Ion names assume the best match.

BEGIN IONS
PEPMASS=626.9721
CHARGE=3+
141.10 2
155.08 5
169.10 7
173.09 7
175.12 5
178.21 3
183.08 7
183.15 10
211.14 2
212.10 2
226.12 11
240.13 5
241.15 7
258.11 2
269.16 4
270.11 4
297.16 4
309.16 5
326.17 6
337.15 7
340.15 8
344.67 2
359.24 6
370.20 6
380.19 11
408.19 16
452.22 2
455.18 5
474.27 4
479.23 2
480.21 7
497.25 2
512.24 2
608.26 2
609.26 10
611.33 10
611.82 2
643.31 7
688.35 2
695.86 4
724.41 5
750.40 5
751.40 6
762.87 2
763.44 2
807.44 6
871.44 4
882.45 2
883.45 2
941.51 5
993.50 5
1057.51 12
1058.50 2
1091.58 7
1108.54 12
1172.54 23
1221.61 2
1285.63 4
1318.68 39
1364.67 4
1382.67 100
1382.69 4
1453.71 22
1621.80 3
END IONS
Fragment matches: 175.12 [y1+] | 359.24 [y3+] | 474.27 [y4+] | 611.33 [y5+] | 724.41 [y6+] | 871.44 [y7+] | 1057.51 [y9+] | 1172.54 [y10+] | 1285.63 [y11+] | 643.31 [y11++] | 1382.67 [y12+] | 1453.71 [y13+] | 762.87 [y14++] | 1621.80 [y15+] | 258.11 [b3+] | 1108.54 [y10-CH4SO+] | 1221.61 [y11-CH4SO+] | 1318.68 [y12-CH4SO+] | 1364.67 [y12-H2O+] | 183.08 [b2-H2O+] | 337.15 [b4-H2O+] | 408.19 [b5-H2O+] | 479.23 [b6-H2O+] | 173.09 [a2+] | 141.10 [int(PA-CO)] | 155.08 [int(GP)] | 169.10 [int(PA)] | 183.15 [int(PL-CO)] | 211.14 [int(PL)] | 226.12 [int(AGP)] | 240.13 [int(PAA)] | 297.16 [int(AGPA)] | 326.17 [int(PLD)]
First choice: EAGPAAPLDGEM[Oxidation]LHDALR
Probability: 99%
Other possibilities: none
Modified residues: oxidation on M12 | Chemical formula: C79H127N23O28S | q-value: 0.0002 | Protein's organism: Trichoplusia ni | Measured neutral mass: 1877.894 Da | Stretches of unproven order: E1-G3, G10-E11, A16-L17

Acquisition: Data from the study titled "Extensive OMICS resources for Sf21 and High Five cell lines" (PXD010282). Species listed for the study: Spodoptera frugiperda and Trichoplusia ni. Experimental condition: strain: High Five; material: cells; extract: tryptic peptides, high pH reversed-phase prefractionated; method: MaxQuant Andromeda peak list, HCD FTMS. The protease here was trypsin. The peak lists were processed by MaxQuant, which moves fragments of known charge to their 1+ m/z.